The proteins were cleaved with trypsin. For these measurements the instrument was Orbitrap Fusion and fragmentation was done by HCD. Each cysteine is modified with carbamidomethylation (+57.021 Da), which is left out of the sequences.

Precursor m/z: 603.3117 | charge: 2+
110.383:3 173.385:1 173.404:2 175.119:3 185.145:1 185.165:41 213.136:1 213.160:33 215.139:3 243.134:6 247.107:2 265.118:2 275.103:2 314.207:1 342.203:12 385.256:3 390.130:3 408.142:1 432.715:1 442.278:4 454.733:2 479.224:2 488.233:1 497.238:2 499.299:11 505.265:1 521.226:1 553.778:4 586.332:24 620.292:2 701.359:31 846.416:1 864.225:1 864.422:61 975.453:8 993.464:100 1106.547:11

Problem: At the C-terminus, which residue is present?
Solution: The residue is arginine (R).

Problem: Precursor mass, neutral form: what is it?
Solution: 1204.609 Da [(m/z − 1.00728) × 2].

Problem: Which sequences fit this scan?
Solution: VLEYDSGGPLR
ID confidence: 99%

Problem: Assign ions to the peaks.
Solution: 175.119 y1, 385.256 y3, 442.278 y4, 499.299 y5, 586.332 y6, 701.359 y7, 864.422 y8, 432.715 y8^2, 993.464 y9, 497.238 y9^2, 1106.547 y10, 553.778 y10^2, 213.160 b2, 342.203 b3, 505.265 b4, 620.292 b5, 846.416 y8-H2O, 975.453 y9-H2O, 488.233 y9-H2O^2, 185.165 a2, 314.207 a3, 215.139 LE-CO internal, 243.134 LE internal, 390.130 EYD-H2O internal, 408.142 EYD internal, 521.226 LEYD internal

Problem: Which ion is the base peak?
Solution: m/z: 993.464 | Ion: y9 | Description: the last 9 residues (EYDSGGPLR), charge 1+

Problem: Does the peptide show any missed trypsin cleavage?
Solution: None.

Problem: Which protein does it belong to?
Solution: Uncharacterized protein (FEAC_24950, A0A0D8FU75), residues 96 to 106.